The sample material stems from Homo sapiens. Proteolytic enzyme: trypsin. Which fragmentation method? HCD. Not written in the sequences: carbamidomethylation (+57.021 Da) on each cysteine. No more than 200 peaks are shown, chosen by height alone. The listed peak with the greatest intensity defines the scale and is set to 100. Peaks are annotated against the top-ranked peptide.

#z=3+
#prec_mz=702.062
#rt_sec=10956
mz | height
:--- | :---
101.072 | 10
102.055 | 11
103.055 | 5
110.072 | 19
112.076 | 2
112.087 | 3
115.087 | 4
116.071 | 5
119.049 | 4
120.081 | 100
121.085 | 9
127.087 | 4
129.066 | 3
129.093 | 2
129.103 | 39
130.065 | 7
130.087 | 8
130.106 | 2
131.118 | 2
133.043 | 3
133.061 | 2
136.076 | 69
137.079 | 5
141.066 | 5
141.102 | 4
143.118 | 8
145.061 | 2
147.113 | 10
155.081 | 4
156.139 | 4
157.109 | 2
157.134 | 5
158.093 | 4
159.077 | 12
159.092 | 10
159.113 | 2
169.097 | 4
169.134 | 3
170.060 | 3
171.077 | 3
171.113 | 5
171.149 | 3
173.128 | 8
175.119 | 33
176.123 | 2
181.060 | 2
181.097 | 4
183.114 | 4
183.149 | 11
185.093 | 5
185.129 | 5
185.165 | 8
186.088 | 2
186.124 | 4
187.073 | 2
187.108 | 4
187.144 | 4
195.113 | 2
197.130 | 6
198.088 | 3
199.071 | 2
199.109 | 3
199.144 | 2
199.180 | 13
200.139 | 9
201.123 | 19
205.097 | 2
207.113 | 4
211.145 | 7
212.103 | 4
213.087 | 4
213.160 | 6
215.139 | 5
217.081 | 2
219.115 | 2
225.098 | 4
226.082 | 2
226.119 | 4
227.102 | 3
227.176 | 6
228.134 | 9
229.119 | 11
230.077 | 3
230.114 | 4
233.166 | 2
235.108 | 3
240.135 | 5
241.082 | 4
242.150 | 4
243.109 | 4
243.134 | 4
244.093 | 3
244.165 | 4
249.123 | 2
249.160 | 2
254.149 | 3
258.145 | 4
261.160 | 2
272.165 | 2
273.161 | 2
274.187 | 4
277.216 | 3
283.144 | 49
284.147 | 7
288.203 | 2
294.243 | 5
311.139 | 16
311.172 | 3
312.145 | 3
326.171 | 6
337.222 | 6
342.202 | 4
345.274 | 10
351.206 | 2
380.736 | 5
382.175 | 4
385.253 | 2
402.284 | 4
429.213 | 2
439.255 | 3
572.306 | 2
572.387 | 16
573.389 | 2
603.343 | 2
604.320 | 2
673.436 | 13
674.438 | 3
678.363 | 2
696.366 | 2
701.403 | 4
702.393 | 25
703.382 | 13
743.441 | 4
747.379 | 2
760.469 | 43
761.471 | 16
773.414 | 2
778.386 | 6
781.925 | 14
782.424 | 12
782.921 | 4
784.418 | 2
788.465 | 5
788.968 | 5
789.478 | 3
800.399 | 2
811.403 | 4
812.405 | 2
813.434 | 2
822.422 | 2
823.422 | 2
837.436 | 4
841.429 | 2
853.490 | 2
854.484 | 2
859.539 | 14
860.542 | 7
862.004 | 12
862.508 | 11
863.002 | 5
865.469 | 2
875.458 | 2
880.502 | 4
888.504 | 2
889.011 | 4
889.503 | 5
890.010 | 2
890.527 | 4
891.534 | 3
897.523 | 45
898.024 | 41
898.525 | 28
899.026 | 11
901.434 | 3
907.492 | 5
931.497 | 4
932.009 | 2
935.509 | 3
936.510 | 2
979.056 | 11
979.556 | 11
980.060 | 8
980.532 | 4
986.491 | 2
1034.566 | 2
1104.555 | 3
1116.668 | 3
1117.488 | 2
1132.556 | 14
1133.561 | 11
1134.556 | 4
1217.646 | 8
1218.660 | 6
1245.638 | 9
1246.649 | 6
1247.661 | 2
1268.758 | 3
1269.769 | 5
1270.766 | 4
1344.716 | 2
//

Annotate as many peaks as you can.
112.087 imm. R-NH3, 120.081 imm. F, 121.085 imm. F 13C, 136.076 imm. Y, 137.079 imm. Y 13C, 141.066 internal-TG-H2O, 143.118 internal-GL-CO, 145.061 internal-SG, 157.109 y1-H2O, 158.093 y1-NH3, 159.077 internal-TG, 159.113 internal-VS-CO, 169.097 internal-VS-H2O, 171.113 internal-GL, 175.119 y1, 176.123 y1 13C, 185.165 internal-LV-CO, 187.108 internal-VS, 205.097 internal-FG, 207.113 internal-YA-CO, 213.160 internal-LV, 219.115 internal-AF, 235.108 internal-YA, 240.135 internal-SGL-H2O, 258.145 internal-SGL, 274.187 y2, 283.144 a2, 284.147 a2 13C, 311.139 b2, 312.145 b2 13C, 337.222 y6^2, 380.736 y7^2, 382.175 b3, 385.253 y3-NH3, 402.284 y3, 572.387 y5, 573.389 y5 13C, 673.436 y6, 674.438 y6 13C, 743.441 y7-NH3, 760.469 y7, 761.471 y7 13C, 788.465 y15^2, 788.968 y15^2 13C, 841.429 b7, 853.490 y16-NH3^2, 859.539 y8, 860.542 y8 13C, 862.004 y16^2, 862.508 y16^2 13C, 863.002 y16^2 13C2, 889.011 y17-NH3^2, 897.523 y17^2, 898.024 y17^2 13C, 898.525 y17^2 13C2, 899.026 y17^2 13C3, 907.492 b17-NH3^2, 979.056 y18^2, 979.556 y18^2 13C, 980.060 y18^2 13C2, 1116.668 y11, 1132.556 b10, 1133.561 b10 13C, 1134.556 b10 13C2, 1217.646 a11, 1218.660 a11 13C, 1245.638 b11, 1246.649 b11 13C, 1247.661 b11 13C2, 1344.716 b12

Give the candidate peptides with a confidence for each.
FYAFGRVFSGLVSTGLKVR (99%)

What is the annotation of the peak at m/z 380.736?
m/z 380.736 corresponds to y7^2, i.e. the last 7 residues (STGLKVR), charge 2+.

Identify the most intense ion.
That's imm. F at m/z 120.081, in other words the immonium ion of phenylalanine.

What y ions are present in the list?
y1, y2, y3, y5, y6, y7, y8, y11, y15, y16, y17 and y18.